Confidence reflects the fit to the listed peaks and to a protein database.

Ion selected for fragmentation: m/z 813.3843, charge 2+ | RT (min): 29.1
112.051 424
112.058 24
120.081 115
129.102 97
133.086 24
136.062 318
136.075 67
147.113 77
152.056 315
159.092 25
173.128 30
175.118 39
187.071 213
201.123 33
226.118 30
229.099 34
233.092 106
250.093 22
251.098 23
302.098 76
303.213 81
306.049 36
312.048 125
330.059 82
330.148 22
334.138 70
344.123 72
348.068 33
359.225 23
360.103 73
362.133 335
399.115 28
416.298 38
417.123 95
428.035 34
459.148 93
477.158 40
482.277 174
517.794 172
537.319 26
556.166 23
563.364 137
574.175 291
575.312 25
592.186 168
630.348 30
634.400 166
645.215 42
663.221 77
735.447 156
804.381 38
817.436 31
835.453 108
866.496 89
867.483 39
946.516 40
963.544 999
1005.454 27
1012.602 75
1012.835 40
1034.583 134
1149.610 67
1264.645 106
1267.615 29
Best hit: [+27.9949]-FGEDDAPMTAFIRK [75%] / none of these [25%]
Observed mass: 1624.754 Da
Peak annotations:
| m/z | ion |
|---|---|
| 120.081 | imm F |
| 129.102 | y(1)-H2O |
| 147.113 | y(1) |
| 187.071 | internal-GE |
| 229.099 | internal-PM |
| 233.092 | b(2) |
| 302.098 | internal-GED |
| 303.213 | y(2) |
| 330.148 | internal-PMT |
| 334.138 | a(3) |
| 344.123 | b(3)-H2O |
| 360.103 | internal-EDD |
| 362.133 | b(3) |
| 416.298 | y(3) |
| 417.123 | internal-GEDD |
| 459.148 | b(4)-H2O |
| 477.158 | b(4) |
| 482.277 | y(8)^2+ |
| 517.794 | y(9)^2+ |
| 563.364 | y(4) |
| 574.175 | b(5)-H2O |
| 575.312 | y(10)^2+ |
| 592.186 | b(5) |
| 634.400 | y(5) |
| 645.215 | b(6)-H2O |
| 663.221 | b(6) |
| 735.447 | y(6) |
| 804.381 | precursor-H2O^2+ |
| 866.496 | y(7) |
| 946.516 | y(8)-NH3 |
| 963.544 | y(8) |
| 1034.583 | y(9) |
| 1149.610 | y(10) |
| 1264.645 | y(11) |

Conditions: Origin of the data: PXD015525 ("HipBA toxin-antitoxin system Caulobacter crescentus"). The sample was prepared from Caulobacter vibrioides NA1000. Cells lysed by pressure disruption, TCA/acetone protein precipitation, Lys-C/trypsin digestion, SCX fractionation, Fe-IMAC phosphopeptide enrichment; nano-LC C18 reversed phase, Q Exactive data-dependent MS/MS, positive mode. The sample: strain: NA1000; material: cells; genotype: wild type; time: exponential phase; medium: PYE; extract: SCX fraction, IMAC phosphopeptide enrichment. The proteins were cleaved with trypsin. Measured on Q Exactive (HCD).